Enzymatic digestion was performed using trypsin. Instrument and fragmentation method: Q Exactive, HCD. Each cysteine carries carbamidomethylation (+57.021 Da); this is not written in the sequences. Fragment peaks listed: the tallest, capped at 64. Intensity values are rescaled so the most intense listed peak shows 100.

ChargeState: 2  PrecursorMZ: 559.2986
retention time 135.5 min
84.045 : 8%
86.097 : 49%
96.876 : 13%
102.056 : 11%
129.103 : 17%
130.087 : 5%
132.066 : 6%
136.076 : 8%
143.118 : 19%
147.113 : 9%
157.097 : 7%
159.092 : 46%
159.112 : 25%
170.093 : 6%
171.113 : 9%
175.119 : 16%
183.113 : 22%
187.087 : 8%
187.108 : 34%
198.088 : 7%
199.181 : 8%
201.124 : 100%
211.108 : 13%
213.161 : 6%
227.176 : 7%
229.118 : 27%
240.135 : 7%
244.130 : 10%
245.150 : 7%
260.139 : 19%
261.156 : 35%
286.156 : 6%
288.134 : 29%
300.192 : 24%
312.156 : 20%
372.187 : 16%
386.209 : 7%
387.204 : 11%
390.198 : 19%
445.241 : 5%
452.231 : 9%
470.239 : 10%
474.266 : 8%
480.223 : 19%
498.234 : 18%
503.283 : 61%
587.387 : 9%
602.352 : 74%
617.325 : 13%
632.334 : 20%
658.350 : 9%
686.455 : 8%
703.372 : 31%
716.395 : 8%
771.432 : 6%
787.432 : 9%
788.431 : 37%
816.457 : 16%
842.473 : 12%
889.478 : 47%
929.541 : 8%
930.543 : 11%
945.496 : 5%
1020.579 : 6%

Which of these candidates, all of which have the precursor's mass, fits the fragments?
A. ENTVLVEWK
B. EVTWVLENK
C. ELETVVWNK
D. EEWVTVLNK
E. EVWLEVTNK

EVTWVLENK, candidate B.

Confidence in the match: 99%
Annotated peaks:
- 84.045: immonium E-H2O
- 86.097: immonium L/I
- 102.056: a1
- 129.103: y1-H2O
- 130.087: y1-NH3
- 147.113: y1
- 159.092: immonium W
- 201.124: a2
- 211.108: b2-H2O
- 213.161: int. VL
- 229.118: b2
- 244.130: y2-NH3
- 260.139: int. TW-CO
- 261.156: y2
- 286.156: int. WV
- 288.134: int. TW
- 312.156: b3-H2O
- 372.187: y3-H2O
- 386.209: y6-NH3^2
- 387.204: int. VTW
- 390.198: y3
- 445.241: y7^2
- 498.234: b4-H2O
- 503.283: y4
- 602.352: y5
- 788.431: y6
- 889.478: y7
Probably mixed in: SVLLASAALDR (2+), giving y1 175.119, b2 187.108, b3 300.192, y4 474.266, y6 632.334, y7 703.372, y8 816.457, y9 929.541